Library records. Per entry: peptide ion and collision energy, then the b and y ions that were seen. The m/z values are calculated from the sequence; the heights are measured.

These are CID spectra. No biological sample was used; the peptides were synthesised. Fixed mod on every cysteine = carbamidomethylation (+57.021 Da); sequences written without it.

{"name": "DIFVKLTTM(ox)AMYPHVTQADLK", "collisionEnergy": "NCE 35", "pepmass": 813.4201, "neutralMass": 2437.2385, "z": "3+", "ms2": [[229.12,1.3,"b2"],[260.20,26.8,"y2"],[302.18,3.9,"b5++"],[338.19,1.6,"y6++"],[375.22,10.0,"y3"],[376.19,30.6,"b3"],[409.24,5.8,"b7++"],[446.26,9.7,"y4"],[456.25,16.6,"y8++"],[475.26,22.1,"b4"],[504.78,21.5,"y9++"],[533.29,6.7,"b9++"],[568.80,18.9,"b10++"],[574.32,13.4,"y5"],[586.31,15.3,"y10++"],[603.35,11.5,"b5"],[634.32,15.5,"b11++"],[675.37,37.0,"y6"],[687.35,13.7,"y12++"],[716.43,51.8,"b6"],[760.87,49.0,"y13++"],[764.38,32.5,"b13++"],[774.44,29.1,"y7"],[817.48,10.0,"b7"],[832.91,20.7,"b14++"],[861.91,98.8,"y15++"],[882.45,24.8,"b15++"],[911.49,27.7,"y8"],[918.46,100.0,"y16++"],[918.53,100.0,"b8"],[932.97,20.0,"b16++"],[1008.55,74.1,"y9"],[1032.04,23.3,"y18++"],[1032.52,34.6,"b18++"],[1105.57,29.0,"y19++"],[1136.60,11.5,"b10"],[1146.57,26.1,"b20++"],[1162.11,8.0,"y20++"],[1171.61,38.9,"y10"],[1267.64,9.6,"b11"],[1302.65,3.0,"y11"],[1373.69,0.9,"y12"],[1430.71,13.7,"b12"],[1664.82,0.7,"b14"],[1722.82,0.5,"y15"]]}

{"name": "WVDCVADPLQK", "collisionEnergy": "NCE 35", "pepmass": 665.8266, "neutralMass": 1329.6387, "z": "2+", "ms2": [[275.17,3.0,"y2"],[286.15,15.4,"b2"],[336.19,0.2,"y6++"],[388.26,1.2,"y3"],[401.18,6.9,"b3"],[465.74,0.5,"y8++"],[485.31,100.0,"y4"],[523.25,2.5,"y9++"],[561.21,13.3,"b4"],[600.34,33.0,"y5"],[660.28,3.0,"b5"],[671.37,11.6,"y6"],[731.32,15.6,"b6"],[770.44,15.7,"y7"],[846.35,52.3,"b7"],[930.47,14.8,"y8"],[943.40,0.1,"b8"],[1045.50,87.3,"y9"],[1056.48,5.4,"b9"],[1144.57,3.1,"y10"],[1184.54,12.8,"b10"]]}

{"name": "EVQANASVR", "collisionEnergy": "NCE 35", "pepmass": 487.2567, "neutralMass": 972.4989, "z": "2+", "ms2": [[175.12,47.0,"y1"],[229.12,19.6,"b2"],[274.19,39.1,"y2"],[309.17,7.0,"y6++"],[357.18,39.2,"b3"],[361.22,80.4,"y3"],[373.20,100.0,"y7++"],[422.74,70.3,"y8++"],[428.21,60.9,"b4"],[432.26,59.4,"y4"],[542.26,4.3,"b5"],[546.30,66.9,"y5"],[613.29,6.8,"b6"],[617.34,75.3,"y6"],[700.33,11.9,"b7"],[745.40,25.5,"y7"],[799.39,26.4,"b8"],[844.46,15.7,"y8"]]}

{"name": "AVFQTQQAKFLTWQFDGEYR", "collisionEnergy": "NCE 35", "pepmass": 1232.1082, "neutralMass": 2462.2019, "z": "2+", "ms2": [[338.18,0.3,"y2"],[446.24,1.8,"b4"],[467.22,1.9,"y3"],[524.25,90.2,"y4"],[547.29,4.3,"b5"],[575.31,0.5,"b10++"],[639.27,12.8,"y5"],[675.35,5.0,"b6"],[682.37,1.3,"b12++"],[731.34,0.7,"y11++"],[775.41,1.9,"b13++"],[786.34,27.7,"y6"],[795.39,2.1,"y12++"],[803.40,10.7,"b7"],[839.44,8.6,"b14++"],[874.44,20.0,"b8"],[894.94,2.0,"y14++"],[914.40,35.7,"y7"],[958.97,2.4,"y15++"],[970.49,2.9,"b16++"],[1002.54,7.9,"b9"],[1073.52,5.1,"y17++"],[1100.48,64.4,"y8"],[1145.05,1.2,"b19++"],[1147.06,23.4,"y18++"],[1149.61,32.7,"b10"],[1196.59,10.7,"y19++"],[1201.53,90.0,"y9"],[1262.69,21.2,"b11"],[1314.61,65.3,"y10"],[1363.74,10.3,"b12"],[1461.68,100.0,"y11"],[1549.82,11.6,"b13"],[1589.77,47.2,"y12"],[1660.81,40.3,"y13"],[1677.87,6.1,"b14"],[1788.87,19.9,"y14"],[1824.94,3.7,"b15"],[1916.93,8.7,"y15"],[1939.97,56.2,"b16"]]}

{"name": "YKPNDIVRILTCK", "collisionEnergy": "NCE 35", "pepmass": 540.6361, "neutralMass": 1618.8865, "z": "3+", "ms2": [[195.11,0.1,"b3++"],[204.60,0.1,"y3++"],[252.13,0.1,"b4++"],[261.14,0.1,"y4++"],[292.17,7.3,"b2"],[307.14,0.2,"y2"],[309.65,0.1,"b5++"],[366.19,0.1,"b6++"],[389.22,0.1,"b3"],[395.73,0.1,"y6++"],[408.19,0.6,"y3"],[415.72,0.1,"b7++"],[445.27,0.2,"y7++"],[501.81,3.3,"y8++"],[503.26,0.3,"b4"],[521.28,0.4,"y4"],[559.32,0.2,"y9++"],[606.86,0.3,"b10++"],[616.34,0.7,"y10++"],[618.29,1.1,"b5"],[634.36,0.2,"y5"],[664.87,100.0,"y11++"],[728.92,0.4,"y12++"],[731.37,0.1,"b6"],[737.40,0.7,"b12++"],[790.46,0.1,"y6"],[830.44,0.1,"b7"],[889.53,0.1,"y7"],[986.54,0.1,"b8"],[1002.61,0.2,"y8"],[1099.63,0.1,"b9"],[1212.71,0.1,"b10"],[1231.68,0.1,"y10"]]}

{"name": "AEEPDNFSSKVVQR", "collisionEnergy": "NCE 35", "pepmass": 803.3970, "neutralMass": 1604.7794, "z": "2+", "ms2": [[303.18,2.8,"y2"],[330.13,1.8,"b3"],[402.24,8.7,"y7++"],[402.25,8.7,"y3"],[427.18,0.2,"b4"],[475.77,0.9,"y8++"],[501.31,8.3,"y4"],[532.80,15.6,"y9++"],[542.21,1.3,"b5"],[553.24,0.2,"b10++"],[590.31,2.6,"y10++"],[629.41,7.7,"y5"],[638.84,100.0,"y11++"],[652.31,0.4,"b12++"],[656.25,2.0,"b6"],[703.36,24.9,"y12++"],[716.34,7.1,"b13++"],[716.44,7.1,"y6"],[767.88,3.0,"y13++"],[803.32,0.1,"b7"],[803.47,0.1,"y7"],[890.35,1.1,"b8"],[950.54,8.7,"y8"],[977.38,0.9,"b9"],[1064.58,13.0,"y9"],[1105.48,1.5,"b10"],[1179.61,1.7,"y10"],[1204.55,4.0,"b11"],[1276.66,10.6,"y11"],[1303.62,4.5,"b12"],[1405.71,1.0,"y12"],[1431.68,1.9,"b13"]]}

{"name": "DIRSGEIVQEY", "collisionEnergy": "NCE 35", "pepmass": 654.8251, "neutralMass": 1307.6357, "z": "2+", "ms2": [[182.08,0.1,"y1"],[229.12,0.9,"b2"],[265.14,0.1,"b5++"],[311.12,8.6,"y2"],[385.22,7.7,"b3"],[386.20,1.3,"b7++"],[435.74,3.3,"b8++"],[439.18,24.9,"y3"],[472.25,1.5,"b4"],[499.77,7.5,"b9++"],[529.27,1.8,"b5"],[538.25,16.7,"y4"],[540.77,2.2,"y9++"],[564.29,100.0,"b10++"],[597.31,2.0,"y10++"],[658.32,0.8,"b6"],[771.40,34.9,"b7"],[780.38,0.7,"y6"],[837.40,1.3,"y7"],[870.47,73.7,"b8"],[924.43,6.7,"y8"],[998.53,50.0,"b9"],[1080.53,4.5,"y9"],[1127.57,11.6,"b10"],[1193.62,0.1,"y10"]]}

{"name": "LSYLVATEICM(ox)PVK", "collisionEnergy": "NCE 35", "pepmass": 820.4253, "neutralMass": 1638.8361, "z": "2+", "ms2": [[246.18,0.4,"y2"],[343.23,17.6,"y3"],[364.19,9.6,"b3"],[477.27,12.3,"b4"],[490.27,20.7,"y4"],[497.24,0.1,"y8++"],[576.34,22.9,"b5"],[582.29,1.3,"y10++"],[638.84,1.1,"y11++"],[647.38,18.0,"b6"],[650.30,61.6,"y5"],[720.37,8.6,"y12++"],[748.42,8.9,"b7"],[763.38,66.9,"y6"],[877.47,21.6,"b8"],[892.43,43.3,"y7"],[990.55,23.3,"b9"],[993.47,66.8,"y8"],[1064.51,100.0,"y9"],[1150.58,17.1,"b10"],[1163.58,31.5,"y10"],[1276.66,5.1,"y11"],[1297.62,25.4,"b11"],[1394.67,0.5,"b12"],[1439.73,0.7,"y12"],[1493.74,32.5,"b13"],[1526.76,0.1,"y13"]]}

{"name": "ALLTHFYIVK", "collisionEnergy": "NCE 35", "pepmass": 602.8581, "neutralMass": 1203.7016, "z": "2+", "ms2": [[185.13,5.0,"b2"],[246.18,5.2,"y2"],[298.21,6.2,"b3"],[359.27,6.1,"y3"],[399.26,8.2,"b4"],[403.73,18.1,"y6++"],[454.26,37.9,"y7++"],[480.27,1.5,"b8++"],[510.80,100.0,"y8++"],[522.33,16.2,"y4"],[529.81,1.5,"b9++"],[536.32,12.0,"b5"],[567.34,20.4,"y9++"],[669.40,23.2,"y5"],[683.39,10.9,"b6"],[806.46,41.2,"y6"],[846.45,12.4,"b7"],[907.50,48.5,"y7"],[959.53,25.7,"b8"],[1020.59,26.9,"y8"],[1058.60,30.8,"b9"]]}

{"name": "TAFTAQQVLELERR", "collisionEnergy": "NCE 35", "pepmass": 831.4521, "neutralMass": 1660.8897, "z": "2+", "ms2": [[320.16,11.0,"b3"],[331.22,71.8,"y2"],[421.21,9.3,"b4"],[457.77,12.5,"y7++"],[460.26,6.9,"y3"],[492.25,9.0,"b5"],[521.80,16.5,"y8++"],[573.35,100.0,"y4"],[585.83,18.8,"y9++"],[620.30,11.8,"b6"],[621.35,42.2,"y10++"],[671.88,54.3,"y11++"],[702.39,25.8,"y5"],[744.40,18.0,"b13++"],[745.41,69.4,"y12++"],[748.36,28.5,"b7"],[780.93,22.3,"y13++"],[815.47,44.8,"y6"],[847.43,17.7,"b8"],[914.54,20.9,"y7"],[960.51,20.1,"b9"],[1042.60,14.8,"y8"],[1089.56,30.2,"b10"],[1170.66,7.8,"y9"],[1202.64,9.6,"b11"],[1241.70,10.2,"y10"],[1331.68,17.3,"b12"],[1342.74,7.8,"y11"],[1487.79,84.6,"b13"],[1489.81,3.5,"y12"]]}

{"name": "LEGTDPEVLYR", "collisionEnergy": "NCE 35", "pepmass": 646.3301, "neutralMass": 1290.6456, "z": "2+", "ms2": [[243.13,19.1,"b2"],[300.16,3.0,"b3"],[338.18,7.9,"y2"],[340.19,1.6,"y5++"],[388.72,3.9,"y6++"],[401.20,4.1,"b4"],[446.23,2.3,"y7++"],[451.27,13.7,"y3"],[516.23,100.0,"b5"],[525.27,6.2,"y9++"],[550.33,7.2,"y4"],[589.79,23.5,"y10++"],[679.38,1.0,"y5"],[742.33,2.0,"b7"],[776.43,69.7,"y6"],[841.39,7.8,"b8"],[891.46,23.0,"y7"],[954.48,4.5,"b9"],[992.50,7.1,"y8"],[1049.53,52.7,"y9"],[1117.54,5.9,"b10"],[1178.57,1.1,"y10"]]}

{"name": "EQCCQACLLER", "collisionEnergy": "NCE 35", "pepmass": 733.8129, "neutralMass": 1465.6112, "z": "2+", "ms2": [[258.11,2.9,"b2"],[304.16,46.9,"y2"],[381.20,1.2,"y6++"],[417.25,72.0,"y3"],[418.14,9.5,"b3"],[445.23,0.7,"y7++"],[525.25,3.4,"y8++"],[530.33,53.9,"y4"],[578.17,2.1,"b4"],[605.26,76.6,"y9++"],[669.29,7.6,"y10++"],[690.36,100.0,"y5"],[706.23,7.0,"b5"],[761.40,78.3,"y6"],[777.27,8.6,"b6"],[889.46,32.9,"y7"],[937.30,4.6,"b7"],[1049.49,36.8,"y8"],[1050.38,19.7,"b8"],[1163.46,10.3,"b9"],[1209.52,19.1,"y9"],[1292.51,6.8,"b10"],[1337.58,0.3,"y10"]]}